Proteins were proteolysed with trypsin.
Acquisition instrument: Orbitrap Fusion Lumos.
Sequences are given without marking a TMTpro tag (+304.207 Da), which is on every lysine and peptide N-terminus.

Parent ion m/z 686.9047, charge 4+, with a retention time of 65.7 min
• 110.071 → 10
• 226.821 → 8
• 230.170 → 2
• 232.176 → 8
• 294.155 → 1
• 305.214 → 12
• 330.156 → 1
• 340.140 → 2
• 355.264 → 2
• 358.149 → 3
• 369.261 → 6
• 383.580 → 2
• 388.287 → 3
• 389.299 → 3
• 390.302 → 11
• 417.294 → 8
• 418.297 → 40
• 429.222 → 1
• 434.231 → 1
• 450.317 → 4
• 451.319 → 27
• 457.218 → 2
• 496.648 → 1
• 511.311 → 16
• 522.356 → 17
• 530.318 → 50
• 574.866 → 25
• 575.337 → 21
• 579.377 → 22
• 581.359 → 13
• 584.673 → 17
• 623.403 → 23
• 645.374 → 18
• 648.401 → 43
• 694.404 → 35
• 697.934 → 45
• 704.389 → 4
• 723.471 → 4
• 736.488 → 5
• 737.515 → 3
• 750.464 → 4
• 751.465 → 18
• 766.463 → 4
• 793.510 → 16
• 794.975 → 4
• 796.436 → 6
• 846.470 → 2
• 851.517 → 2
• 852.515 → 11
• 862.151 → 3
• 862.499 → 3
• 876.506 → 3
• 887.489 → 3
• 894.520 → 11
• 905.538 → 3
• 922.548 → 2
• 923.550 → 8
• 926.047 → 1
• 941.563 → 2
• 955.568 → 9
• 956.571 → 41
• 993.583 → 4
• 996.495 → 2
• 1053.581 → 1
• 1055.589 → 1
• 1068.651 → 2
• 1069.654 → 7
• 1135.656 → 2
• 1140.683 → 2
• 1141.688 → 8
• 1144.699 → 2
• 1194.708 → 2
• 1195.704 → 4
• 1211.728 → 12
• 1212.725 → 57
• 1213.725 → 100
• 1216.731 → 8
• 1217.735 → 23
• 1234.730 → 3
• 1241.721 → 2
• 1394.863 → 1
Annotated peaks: 110.071 is Imm-H | 294.155 is internal VHG | 305.214 is intact tag | 358.149 is internal HGY | 369.261 is b1++ | 451.319 is y1 | 457.218 is internal VHGY | 511.311 is b8+++ | 522.356 is y2 | 530.318 is b9+++ | 574.866 is b5++ | 579.377 is y3 | 584.673 is b10+++ | 648.401 is b6++ | 694.404 is y4 | 697.934 is b7++ | 737.515 is b1 | 766.463 is b8++ | 794.975 is b9++ | 846.470 is y13-H2O++ | 876.506 is b10++ | 894.520 is y6 | 926.047 is b11++ | 993.583 is y7 | 1394.863 is b7
What it could be:
1. KPSNLFVHGYVTVN(deam)GAK (prob. 99%)
Mods: deamidation on N14
Elemental formula: C108[13C]21H205N25[15N]6O33
Calculated monoisotopic mass: 2743.5843 Da
Matched intensity: 40%
Bonds covered: 12 of 16
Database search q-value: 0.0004
Observed mass: 2743.590 Da
Residues whose order the peaks leave open: P2-L5, T12-V13